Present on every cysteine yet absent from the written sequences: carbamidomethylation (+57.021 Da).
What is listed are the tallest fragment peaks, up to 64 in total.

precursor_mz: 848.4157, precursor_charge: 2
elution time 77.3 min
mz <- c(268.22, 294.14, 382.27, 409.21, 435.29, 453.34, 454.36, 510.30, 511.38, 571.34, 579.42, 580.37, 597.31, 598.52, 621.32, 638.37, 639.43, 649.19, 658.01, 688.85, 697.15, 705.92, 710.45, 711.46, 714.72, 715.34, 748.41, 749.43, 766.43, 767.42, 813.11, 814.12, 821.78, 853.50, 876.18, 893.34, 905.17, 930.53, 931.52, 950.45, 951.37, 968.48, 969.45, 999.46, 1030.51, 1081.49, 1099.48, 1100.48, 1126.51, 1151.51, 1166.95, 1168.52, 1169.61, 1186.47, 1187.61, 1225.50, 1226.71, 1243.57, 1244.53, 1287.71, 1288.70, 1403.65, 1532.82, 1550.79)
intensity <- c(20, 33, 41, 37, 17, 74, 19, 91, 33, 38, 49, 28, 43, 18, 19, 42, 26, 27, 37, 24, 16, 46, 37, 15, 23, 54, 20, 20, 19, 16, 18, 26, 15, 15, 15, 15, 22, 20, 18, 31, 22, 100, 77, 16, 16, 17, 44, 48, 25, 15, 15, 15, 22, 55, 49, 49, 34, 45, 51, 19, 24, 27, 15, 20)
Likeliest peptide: (+210.20)-GNAGSMDSQQTDFK (prob. 0.85)
Modifications: myristoylation on the N-terminus
Theoretical neutral mass: 1694.8185 Da
Cleavages seen: 11 of 13
Protein match: Formin-like protein 2 (Fmnl2, A2APV2)
Protein's organism: Mus musculus
Neutral mass: 1694.817 Da
Stretches of unproven order: Q10-T11, F13-K14
Ion assignments:
294.14	y2+ +FK
409.21	y3+ +D
638.37	y5+ +QT
766.43	y6+ +Q
853.50	y7+ +S
968.48	y8+ +D
1099.48	y9+ +M
1186.47	y10+ +S
1243.57	y11+ +G
658.01	y12++ +A
714.72	y13++ +N
268.22	b1+ +(+210.20)-G
382.27	b2+ +N
453.34	b3+ +A
597.31	b5+ +GS
930.53	b8+ +MDS
1287.71	b11+ +QQT
621.32	y5-NH3+
748.41	y6-H2O+
1081.49	y9-H2O+
435.29	b3-H2O+
579.42	b5-H2O+
710.45	b6-H2O+
1030.51	a9+
510.30	y4+ or b4+
1168.52	y10-H2O+ or b10-H2O+
454.36	b3+ iso1
969.45	y8+ iso1
1187.61	y10+ iso1

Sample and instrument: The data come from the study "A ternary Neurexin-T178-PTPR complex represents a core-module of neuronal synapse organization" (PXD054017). The study's record names Mus musculus and Rattus norvegicus. Sample details: material: brain membrane fraction; genotype: NRX3 knockout; treatment: affinity purification with anti-NRX3; method: Orbitrap Elite, CID top10. Enzyme: trypsin. The fragments were produced by CID. Expect fragment mass errors of up to 0.5 m/z.